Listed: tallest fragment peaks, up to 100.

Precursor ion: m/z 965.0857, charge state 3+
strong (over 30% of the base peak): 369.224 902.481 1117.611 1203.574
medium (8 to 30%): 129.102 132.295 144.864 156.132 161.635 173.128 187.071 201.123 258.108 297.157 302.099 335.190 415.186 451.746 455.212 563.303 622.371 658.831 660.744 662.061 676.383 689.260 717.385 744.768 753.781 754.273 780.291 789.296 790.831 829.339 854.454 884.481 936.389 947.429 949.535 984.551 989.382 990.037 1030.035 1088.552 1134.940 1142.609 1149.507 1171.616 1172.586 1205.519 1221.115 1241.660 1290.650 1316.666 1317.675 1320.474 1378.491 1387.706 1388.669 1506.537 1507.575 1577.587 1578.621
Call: LHGGFDSDC[Carbamidomethyl]SEDGEALN[Deamidated]GEPELDLTSK
Estimated probability: 90%
Modifications: carbamidomethylation on C9 and deamidation on N17
Theoretical neutral mass: 2892.2243 Da
Protein's organism: Homo sapiens
Precursor neutral mass: 2892.235 Da
Assignments:
y8: 902.481
y11: 1203.574
internal EDG: 302.099
y12 isotope: 1317.675
y12: 1316.666
y10: 1088.552
b15: 1577.587
y8^2: 451.746
b14^2: 753.781
y13: 1387.706
b8: 829.339
b9: 989.382
b14-H2O^2: 744.768
b13^2: 689.260
y5: 563.303
b15^2: 789.296
b15-H2O^2: 780.291
y6: 676.383
b14: 1506.537
internal LN[Deamidated]GE: 415.186
y3: 335.190
b12: 1320.474
y12^2: 658.831
internal GE: 187.071
internal GEA: 258.108
internal PELD: 455.212
b12^2: 660.744
y8-H2O: 884.481
y1-H2O: 129.102

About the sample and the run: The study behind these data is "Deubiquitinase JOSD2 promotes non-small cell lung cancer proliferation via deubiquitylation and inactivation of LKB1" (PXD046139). Sample origin: Homo sapiens. Digest: trypsin. Run on Q Exactive Plus, fragmented with HCD.